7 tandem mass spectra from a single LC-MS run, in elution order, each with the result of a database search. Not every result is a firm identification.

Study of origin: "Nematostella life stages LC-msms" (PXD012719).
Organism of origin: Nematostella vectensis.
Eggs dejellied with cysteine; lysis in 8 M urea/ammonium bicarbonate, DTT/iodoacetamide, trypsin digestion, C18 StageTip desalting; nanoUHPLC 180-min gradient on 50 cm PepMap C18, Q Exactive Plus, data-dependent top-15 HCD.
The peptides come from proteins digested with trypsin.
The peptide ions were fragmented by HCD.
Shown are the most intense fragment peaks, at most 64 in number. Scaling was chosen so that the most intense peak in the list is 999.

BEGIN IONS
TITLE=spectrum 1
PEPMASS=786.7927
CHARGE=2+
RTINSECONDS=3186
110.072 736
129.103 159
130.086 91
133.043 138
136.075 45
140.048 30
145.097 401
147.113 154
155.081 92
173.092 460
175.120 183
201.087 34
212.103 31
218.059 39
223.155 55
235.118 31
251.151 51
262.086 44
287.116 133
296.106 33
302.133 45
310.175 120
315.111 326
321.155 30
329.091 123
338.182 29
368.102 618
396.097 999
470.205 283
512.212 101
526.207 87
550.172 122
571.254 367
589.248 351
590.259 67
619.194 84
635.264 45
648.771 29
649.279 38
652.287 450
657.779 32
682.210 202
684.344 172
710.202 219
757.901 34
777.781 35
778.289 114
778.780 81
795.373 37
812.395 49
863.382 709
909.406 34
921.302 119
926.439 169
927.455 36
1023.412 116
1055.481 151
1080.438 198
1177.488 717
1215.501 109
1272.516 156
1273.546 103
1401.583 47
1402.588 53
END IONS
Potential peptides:
  C(pyrocam)DHPGC(cam)PNPGC(cam)YR: 75%
  another sequence or form: 25%
Observed mass: 1571.571 Da
Assigned peaks:
ion	m/z
H immonium	110.072
C(cam) immonium	133.043
Y immonium	136.075
int. PG	155.081
y1	175.120
int. PN	212.103
int. GC(cam)	218.059
int. HP	235.118
int. PGC(cam)	315.111
y2-NH3	321.155
y2	338.182
a3	368.102
b3	396.097
y8++	512.212
int. PGC(cam)PN	526.207
b5	550.172
y10++	589.248
y5-NH3	635.264
y5	652.287
y11++	657.779
a6	682.210
b6	710.202
prec-H2O++	777.781
y7	863.382
b8	921.302
y8	1023.412
y9	1080.438
y10	1177.488

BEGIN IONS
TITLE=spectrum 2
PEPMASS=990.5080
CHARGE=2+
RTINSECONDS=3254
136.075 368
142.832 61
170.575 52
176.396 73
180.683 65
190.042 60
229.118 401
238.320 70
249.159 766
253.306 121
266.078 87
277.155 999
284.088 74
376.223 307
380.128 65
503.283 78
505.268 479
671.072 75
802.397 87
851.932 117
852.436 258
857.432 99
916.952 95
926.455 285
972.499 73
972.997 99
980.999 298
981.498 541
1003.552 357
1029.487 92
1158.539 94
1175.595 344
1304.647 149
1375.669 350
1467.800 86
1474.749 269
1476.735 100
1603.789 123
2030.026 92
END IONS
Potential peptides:
  YLVEVAEGDSRKENIEK picked at isotope +1: 99%
Theoretical neutral mass: 1978.0007 Da | Bond coverage: 10 of 16 | Protein: 14-3-3 domain-containing protein (NEMVEDRAFT_v1g165473, A7S252) | Observed mass: 1979.001 Da (M+1 peak) | Stretches of unproven order: Y1-L2, G8-D9, S10-E13, N14-I15
Assigned peaks:
ion	m/z
Y immonium	136.075
int. VE	229.118
a2	249.159
b2	277.155
b3	376.223
y4	503.283
b4	505.268
y14++	802.397
y15++	851.932
b15++	852.436
b16++	916.952
prec-H2O++	980.999
prec-NH3++	981.498
y8	1003.552
y10	1175.595
y11	1304.647
y12	1375.669
y13	1474.749
b13	1476.735
y14	1603.789

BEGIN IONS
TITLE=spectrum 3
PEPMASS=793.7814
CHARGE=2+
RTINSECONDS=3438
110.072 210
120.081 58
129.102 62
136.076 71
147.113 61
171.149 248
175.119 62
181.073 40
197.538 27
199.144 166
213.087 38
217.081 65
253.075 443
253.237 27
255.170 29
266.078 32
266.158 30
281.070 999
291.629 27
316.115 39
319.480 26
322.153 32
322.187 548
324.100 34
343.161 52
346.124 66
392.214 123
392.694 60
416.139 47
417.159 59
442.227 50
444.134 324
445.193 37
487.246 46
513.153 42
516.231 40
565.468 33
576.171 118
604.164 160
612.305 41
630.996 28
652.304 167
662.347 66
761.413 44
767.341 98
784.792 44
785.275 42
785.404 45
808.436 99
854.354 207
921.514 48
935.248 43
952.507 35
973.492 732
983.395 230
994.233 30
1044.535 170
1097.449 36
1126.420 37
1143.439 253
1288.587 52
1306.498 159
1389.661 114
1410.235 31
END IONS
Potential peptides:
  C(pyrocam)HYC(cam)ESDQSDFR: 75%
  another sequence or form: 25%
Observed mass: 1585.548 Da
Assigned peaks:
ion	m/z
H immonium	110.072
F immonium	120.081
Y immonium	136.076
y1	175.119
int. ES	217.081
a2	253.075
b2	281.070
y2	322.187
int. YC(cam)	324.100
a3	416.139
b3	444.134
a4	576.171
b4	604.164
y5	652.304
y6	767.341
prec-NH3++	785.275
y7	854.354
y8	983.395
y9-NH3	1126.420
y9	1143.439
y10	1306.498

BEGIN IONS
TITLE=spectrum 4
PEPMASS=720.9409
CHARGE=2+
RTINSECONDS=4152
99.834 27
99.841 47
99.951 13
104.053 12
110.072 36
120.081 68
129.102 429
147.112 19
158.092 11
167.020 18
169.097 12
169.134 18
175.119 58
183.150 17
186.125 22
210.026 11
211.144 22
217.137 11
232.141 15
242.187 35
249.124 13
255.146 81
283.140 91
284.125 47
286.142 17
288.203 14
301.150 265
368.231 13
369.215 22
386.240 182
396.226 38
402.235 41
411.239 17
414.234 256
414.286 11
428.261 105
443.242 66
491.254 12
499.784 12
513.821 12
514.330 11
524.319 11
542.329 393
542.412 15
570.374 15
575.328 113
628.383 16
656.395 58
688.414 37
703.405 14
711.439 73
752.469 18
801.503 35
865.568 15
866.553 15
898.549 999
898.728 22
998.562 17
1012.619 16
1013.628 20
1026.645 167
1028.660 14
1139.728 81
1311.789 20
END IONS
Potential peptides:
  KGDIKPLIFPVGR picked at isotope +1: 99%
Theoretical neutral mass: 1438.8660 Da | Bond coverage: 11 of 12 | Protein: peptidylprolyl isomerase (NEMVEDRAFT_v1g129106, A7SRS8) | Observed mass: 1439.867 Da (M+1 peak) | Stretches of unproven order: P10-V11
Assigned peaks:
ion	m/z
F immonium	120.081
y1-NH3	158.092
b2-NH3	169.097
y1	175.119
int. PL-CO	183.150
b2	186.125
int. PL	211.144
y2	232.141
int. IK	242.187
b3-H2O	283.140
b3-NH3	284.125
int. GDI	286.142
b3	301.150
a4	386.240
b4-H2O	396.226
y4-NH3	411.239
b4	414.234
y4	428.261
y9++	513.821
b5-H2O	524.319
b5	542.329
y10++	570.374
y5	575.328
y12++	656.395
y6	688.414
prec-H2O++	711.439
b7	752.469
y7	801.503
y8	898.549
b9	1012.619
b9 isotope	1013.628
y9	1026.645
y10	1139.728
y12	1311.789

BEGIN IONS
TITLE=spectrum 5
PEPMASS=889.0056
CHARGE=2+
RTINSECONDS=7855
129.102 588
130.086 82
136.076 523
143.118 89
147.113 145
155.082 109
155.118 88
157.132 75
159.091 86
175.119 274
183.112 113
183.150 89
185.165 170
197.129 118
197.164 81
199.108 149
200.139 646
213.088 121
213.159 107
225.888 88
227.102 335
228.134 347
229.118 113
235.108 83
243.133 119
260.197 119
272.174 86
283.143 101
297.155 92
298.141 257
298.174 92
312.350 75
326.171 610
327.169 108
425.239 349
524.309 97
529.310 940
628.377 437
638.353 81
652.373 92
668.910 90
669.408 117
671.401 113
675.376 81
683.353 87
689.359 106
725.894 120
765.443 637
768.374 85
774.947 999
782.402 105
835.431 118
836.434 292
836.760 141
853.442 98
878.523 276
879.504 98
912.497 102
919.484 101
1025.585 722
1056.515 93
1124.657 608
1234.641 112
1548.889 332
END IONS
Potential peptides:
  NLPDLVVFLHVPSLGR picked at isotope +1: 75%
  N(deam)LPDLVVFLHVPSLGR: 10%
Protein: Small ribosomal subunit protein uS2m (NEMVEDRAFT_v1g2729, A7SZR8) | Observed mass: 1775.997 Da (M+1 peak)
Assigned peaks (first sequence):
ion	m/z
y1	175.119
int. LV-CO	185.165
int. VP	197.129
a2	200.139
int. PD	213.088
int. LV	213.159
b2	228.134
int. DL	229.118
int. PSL	298.174
int. LPD	326.171
int. PDLV	425.239
int. PDLVV	524.309
y5	529.310
y6	628.377
b6	652.373
y12++	668.910
y12++ isotope	669.408
y7	765.443
y14++	774.947
y8	878.523
prec-H2O++	879.504
y9	1025.585
y10	1124.657
y14	1548.889

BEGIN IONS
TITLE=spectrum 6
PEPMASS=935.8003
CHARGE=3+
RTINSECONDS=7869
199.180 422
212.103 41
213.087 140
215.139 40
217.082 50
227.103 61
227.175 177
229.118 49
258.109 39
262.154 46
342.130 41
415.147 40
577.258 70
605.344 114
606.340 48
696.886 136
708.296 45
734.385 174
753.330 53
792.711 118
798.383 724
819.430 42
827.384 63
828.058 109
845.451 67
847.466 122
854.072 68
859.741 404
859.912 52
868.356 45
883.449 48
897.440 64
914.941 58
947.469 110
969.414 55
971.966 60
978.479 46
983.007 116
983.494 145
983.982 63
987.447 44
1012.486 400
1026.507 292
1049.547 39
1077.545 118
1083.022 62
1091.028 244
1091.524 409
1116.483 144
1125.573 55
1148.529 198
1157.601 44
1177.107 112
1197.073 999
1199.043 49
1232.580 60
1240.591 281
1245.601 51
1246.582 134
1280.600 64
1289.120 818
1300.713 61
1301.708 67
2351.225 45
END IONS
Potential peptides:
  LLPSPDESAQEEDREFLLEMLVSR picked at isotope +2: 99%
Theoretical neutral mass: 2802.3746 Da | Bond coverage: 15 of 23 | Protein: RNA helicase aquarius (NEMVEDRAFT_v1g172247, A7SMW5) | Observed mass: 2804.379 Da (M+2 peak) | Stretches of unproven order: E11-D13, R14-L17, M20-V22, S23-R24
Assigned peaks:
ion	m/z
a2	199.180
int. PD	213.087
int. ES	217.082
b2	227.175
int. QE	258.109
y2	262.154
int. PDE	342.130
y5	605.344
y11++	696.886
y6	734.385
y7	847.466
y22+++	859.741
y14++	883.449
y23+++	897.440
y15++	947.469
y16++	983.007
y17++	1026.507
y18++	1091.028
b19-NH3++	1091.524
y19++	1148.529
y20++	1197.073
y21++	1240.591
y22-NH3++	1280.600
y22++	1289.120

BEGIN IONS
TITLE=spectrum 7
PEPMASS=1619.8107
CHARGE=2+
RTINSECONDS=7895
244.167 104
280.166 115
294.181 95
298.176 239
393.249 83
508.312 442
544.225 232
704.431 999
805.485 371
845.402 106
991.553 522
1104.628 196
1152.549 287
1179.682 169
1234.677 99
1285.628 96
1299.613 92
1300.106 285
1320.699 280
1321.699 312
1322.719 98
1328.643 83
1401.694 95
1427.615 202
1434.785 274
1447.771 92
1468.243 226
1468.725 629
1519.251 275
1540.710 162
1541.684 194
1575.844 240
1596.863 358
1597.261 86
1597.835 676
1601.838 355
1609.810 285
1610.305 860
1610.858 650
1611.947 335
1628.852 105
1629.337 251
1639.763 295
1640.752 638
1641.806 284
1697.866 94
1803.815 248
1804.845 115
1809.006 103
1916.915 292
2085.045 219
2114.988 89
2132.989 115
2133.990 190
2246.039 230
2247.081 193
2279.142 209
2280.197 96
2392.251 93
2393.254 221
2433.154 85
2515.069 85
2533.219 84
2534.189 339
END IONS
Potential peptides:
  VTTPTTEDLGHC(cam)DLVYLSEIGETPVTIFK picked at isotope +3: 90%
Theoretical neutral mass: 3234.6006 Da | Bond coverage: 12 of 28 | Protein: T-complex protein 1 subunit theta (NEMVEDRAFT_v1g244189, A7SBU6) | Observed mass: 3237.607 Da (M+3 peak) | Stretches of unproven order: V1-D8, L9-H11, C12-D13, Y16-L17, S18-E19, G21-E22, P24-V25, T26-I27, F28-K29
Assigned peaks:
ion	m/z
int. TPV-H2O	280.166
y2	294.181
int. TPV	298.176
y4	508.312
int. PTTED	544.225
y6	704.431
y7	805.485
b8	845.402
y9	991.553
y10	1104.628
b11	1152.549
y12	1320.699
y12 isotope	1321.699
b13	1427.615
b14	1540.710
y14	1596.863
prec-NH3++	1609.810
prec-NH3++ isotope	1610.305
b15	1639.763
b15 isotope	1640.752
y16	1809.006